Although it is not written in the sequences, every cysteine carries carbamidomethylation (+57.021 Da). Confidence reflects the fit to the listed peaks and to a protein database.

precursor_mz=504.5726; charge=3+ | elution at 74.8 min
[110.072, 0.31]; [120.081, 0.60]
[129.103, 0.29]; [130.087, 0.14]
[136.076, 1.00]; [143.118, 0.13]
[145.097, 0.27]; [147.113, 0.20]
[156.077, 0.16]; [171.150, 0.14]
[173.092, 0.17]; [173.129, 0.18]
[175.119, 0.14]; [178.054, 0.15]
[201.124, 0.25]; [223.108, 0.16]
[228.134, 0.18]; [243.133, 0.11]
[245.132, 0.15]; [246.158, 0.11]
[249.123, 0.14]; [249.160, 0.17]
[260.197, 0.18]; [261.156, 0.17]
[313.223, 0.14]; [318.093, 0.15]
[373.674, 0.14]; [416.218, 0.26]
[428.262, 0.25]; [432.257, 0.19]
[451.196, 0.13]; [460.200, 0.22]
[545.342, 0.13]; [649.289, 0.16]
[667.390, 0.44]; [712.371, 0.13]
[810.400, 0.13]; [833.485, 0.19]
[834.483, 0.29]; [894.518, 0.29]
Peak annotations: 147.113 [y1 +K], 261.156 [y2 +N], 712.371 [y7], 129.103 [y1-H2O], 130.087 [y1-NH3], 223.108 [a2], 110.072 [Imm-H], 120.081 [Imm-F], 136.076 [Imm-Y]
Sequences that fit: {"YSIEFCGGTHVNK": "strong, 90%"}
Precursor error: +5.6 ppm | Explained intensity: 34% | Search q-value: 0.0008 | Protein: Alanine--tRNA ligase, mitochondrial (ALA1, P40825) | Order not shown by the fragments: Y1-C6, G7-V11

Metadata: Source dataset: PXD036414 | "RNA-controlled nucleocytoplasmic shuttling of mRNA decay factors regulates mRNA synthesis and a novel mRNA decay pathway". The sample was taken from Saccharomyces cerevisiae. The study asks how nucleocytoplasmic shuttling of the yeast mRNA decay factor Xrn1, imported by the karyopherin Kap120 through two nuclear localization sequences, controls mRNA synthesis and decay. Proteomics runs profile the interactome of FLAG-tagged Xrn1 purified from yeast. Experimental condition: treatment: anti-FLAG pull-down (bait Xrn1-FLAG); extract: SDS-PAGE in-gel tryptic digest. The protease here was trypsin. Which instrument and fragmentation? Q Exactive and HCD.